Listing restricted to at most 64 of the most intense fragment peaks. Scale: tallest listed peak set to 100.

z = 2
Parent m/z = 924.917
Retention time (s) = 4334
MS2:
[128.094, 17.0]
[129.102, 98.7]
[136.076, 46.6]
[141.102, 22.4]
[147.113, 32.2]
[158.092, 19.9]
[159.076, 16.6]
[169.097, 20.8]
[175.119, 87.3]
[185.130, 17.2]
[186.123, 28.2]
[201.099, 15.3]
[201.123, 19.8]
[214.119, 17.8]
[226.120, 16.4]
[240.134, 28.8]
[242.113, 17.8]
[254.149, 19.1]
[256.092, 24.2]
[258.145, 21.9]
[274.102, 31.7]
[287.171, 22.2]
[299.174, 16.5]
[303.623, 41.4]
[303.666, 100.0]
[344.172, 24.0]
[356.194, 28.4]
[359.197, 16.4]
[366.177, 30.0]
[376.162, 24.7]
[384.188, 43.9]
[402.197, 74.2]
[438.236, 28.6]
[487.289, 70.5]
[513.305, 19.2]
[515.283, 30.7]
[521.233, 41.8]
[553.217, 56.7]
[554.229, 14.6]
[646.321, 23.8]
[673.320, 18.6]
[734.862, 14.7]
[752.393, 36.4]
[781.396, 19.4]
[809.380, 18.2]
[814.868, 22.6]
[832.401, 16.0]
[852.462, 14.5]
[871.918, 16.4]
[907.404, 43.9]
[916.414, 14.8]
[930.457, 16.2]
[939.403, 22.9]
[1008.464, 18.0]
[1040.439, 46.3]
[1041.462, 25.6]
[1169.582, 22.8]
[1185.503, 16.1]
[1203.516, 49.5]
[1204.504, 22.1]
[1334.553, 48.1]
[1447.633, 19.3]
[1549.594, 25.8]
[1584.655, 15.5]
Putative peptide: KGTDIMYTGTLDC[Carbamidomethyl]W[Dioxidation]R [good, 85%]
Modified residues: carbamidomethylation on C13 and dioxidation on W14
Elemental formula: C78H121N21O27S2
Monoisotopic mass: 1847.8182 Da
Explained intensity: 44%
From protein: ADP/ATP translocase 2 (SLC25A5, P05141)
Species: Homo sapiens
Precursor neutral mass: 1847.819 Da
Annotation: 136.076 = imm. Y | 158.092 = y1-NH3 | 169.097 = b2-NH3 | 175.119 = y1 | 186.123 = b2 | 256.092 = int. GTD-H2O | 274.102 = int. GTD | 287.171 = b3 | 376.162 = y2-NH3 | 384.188 = b4-H2O | 402.197 = b4 | 487.289 = a5 | 515.283 = b5 | 553.217 = y3 | 646.321 = b6 | 809.380 = b7 | 916.414 = precursor-NH3^2 | 939.403 = y7 | 1040.439 = y8 | 1185.503 = y9-H2O | 1203.516 = y9 | 1334.553 = y10 | 1447.633 = y11

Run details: Species in the dataset: Caenorhabditis elegans and Homo sapiens. Enzyme used for proteolysis: trypsin. Precursors were fragmented using HCD; instrument: Q Exactive HF.